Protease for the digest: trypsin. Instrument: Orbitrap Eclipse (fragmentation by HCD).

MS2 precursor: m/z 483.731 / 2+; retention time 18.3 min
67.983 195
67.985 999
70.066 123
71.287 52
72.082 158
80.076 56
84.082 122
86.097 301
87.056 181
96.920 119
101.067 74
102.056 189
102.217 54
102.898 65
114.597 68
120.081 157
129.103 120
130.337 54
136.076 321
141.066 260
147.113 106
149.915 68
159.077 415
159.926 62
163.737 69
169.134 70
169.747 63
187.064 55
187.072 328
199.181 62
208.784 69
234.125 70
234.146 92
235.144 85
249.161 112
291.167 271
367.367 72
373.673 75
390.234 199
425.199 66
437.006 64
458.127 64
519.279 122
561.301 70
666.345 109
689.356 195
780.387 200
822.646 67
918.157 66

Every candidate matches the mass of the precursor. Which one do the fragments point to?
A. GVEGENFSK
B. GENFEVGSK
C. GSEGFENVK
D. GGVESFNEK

Choice B, GENFEVGSK.

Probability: 0.99
Fragment assignments: 159.077 = a2 | 187.072 = b2 | 291.167 = y3 | 780.387 = y7 | 390.234 = y4 | 102.056 = imm(E) | 87.056 = imm(N) | 72.082 = imm(V) | 120.081 = imm(F) | 519.279 = y5 | 84.082 = imm(K-NH3) | 129.103 = y1-H2O | 666.345 = y6 | 147.113 = y1 | 234.146 = y2